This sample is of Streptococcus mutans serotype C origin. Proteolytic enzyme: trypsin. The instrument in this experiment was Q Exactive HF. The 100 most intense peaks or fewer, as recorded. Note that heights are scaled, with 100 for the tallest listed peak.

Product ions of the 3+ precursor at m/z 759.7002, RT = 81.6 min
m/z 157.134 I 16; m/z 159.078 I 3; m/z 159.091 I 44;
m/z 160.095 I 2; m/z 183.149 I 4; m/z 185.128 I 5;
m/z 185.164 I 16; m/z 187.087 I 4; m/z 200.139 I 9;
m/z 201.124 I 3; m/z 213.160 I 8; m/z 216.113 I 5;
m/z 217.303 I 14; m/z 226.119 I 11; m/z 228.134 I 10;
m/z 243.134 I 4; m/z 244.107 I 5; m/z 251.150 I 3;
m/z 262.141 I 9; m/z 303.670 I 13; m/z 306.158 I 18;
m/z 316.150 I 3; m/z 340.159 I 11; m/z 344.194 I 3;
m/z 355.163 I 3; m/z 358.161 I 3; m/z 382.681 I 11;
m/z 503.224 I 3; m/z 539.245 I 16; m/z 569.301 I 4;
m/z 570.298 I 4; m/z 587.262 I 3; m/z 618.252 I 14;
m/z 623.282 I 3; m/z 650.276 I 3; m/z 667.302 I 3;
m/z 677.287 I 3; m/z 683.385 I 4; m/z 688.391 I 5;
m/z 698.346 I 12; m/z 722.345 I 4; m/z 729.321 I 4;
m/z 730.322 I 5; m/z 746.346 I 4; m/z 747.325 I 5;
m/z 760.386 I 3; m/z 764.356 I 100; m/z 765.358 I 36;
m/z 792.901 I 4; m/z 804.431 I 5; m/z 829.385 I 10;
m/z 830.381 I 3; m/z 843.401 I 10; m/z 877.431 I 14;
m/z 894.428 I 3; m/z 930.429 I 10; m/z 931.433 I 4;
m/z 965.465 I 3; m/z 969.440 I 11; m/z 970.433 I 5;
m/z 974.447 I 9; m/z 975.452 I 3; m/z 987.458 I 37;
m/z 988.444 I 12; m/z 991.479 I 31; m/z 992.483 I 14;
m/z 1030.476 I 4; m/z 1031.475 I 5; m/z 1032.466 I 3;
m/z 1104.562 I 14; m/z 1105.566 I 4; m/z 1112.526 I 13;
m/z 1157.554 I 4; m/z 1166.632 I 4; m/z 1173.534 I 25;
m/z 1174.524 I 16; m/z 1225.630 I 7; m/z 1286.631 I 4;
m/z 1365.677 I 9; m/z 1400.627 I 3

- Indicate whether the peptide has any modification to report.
  Negative.

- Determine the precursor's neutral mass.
  The calculation (m/z − 1.00728) × 3 returns 2276.079 Da.

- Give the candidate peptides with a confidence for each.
  KGTGPGAEMTGWLNLPQNYDK
Match confidence: 0.99

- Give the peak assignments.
  159.091: Imm-W
160.095: Imm-W iso1
200.139: internal LN-CO
216.113: internal GW-CO
226.119: internal PQ
228.134: internal LN
244.107: internal GW
262.141: y2
340.159: internal PQN
344.194: b4
355.163: internal PGAE
382.681: y6²⁺
503.224: internal PQNY
539.245: y4
569.301: b7
587.262: b12²⁺
618.252: internal PQNYD
650.276: y5-NH3
667.302: y5
698.346: b8
746.346: y6-H2O
747.325: y6-NH3
764.356: y6
765.358: y6 iso1
829.385: b9
830.381: b9 iso1
877.431: y7
930.429: b10
931.433: b10 iso1
969.440: b11-H2O
974.447: y8-NH3
975.452: y8-NH3 iso1
987.458: b11
991.479: y8
992.483: y8 iso1
1104.562: y9
1105.566: y9 iso1
1173.534: b12
1286.631: b13
Likely interfering peptide: REGNLIC(+57.02)PILFDKVTTDMR (3+), giving y2 306.158, b5 570.298, y5 623.282, b6 683.385, y6 722.345, y8 965.465, b10 1166.632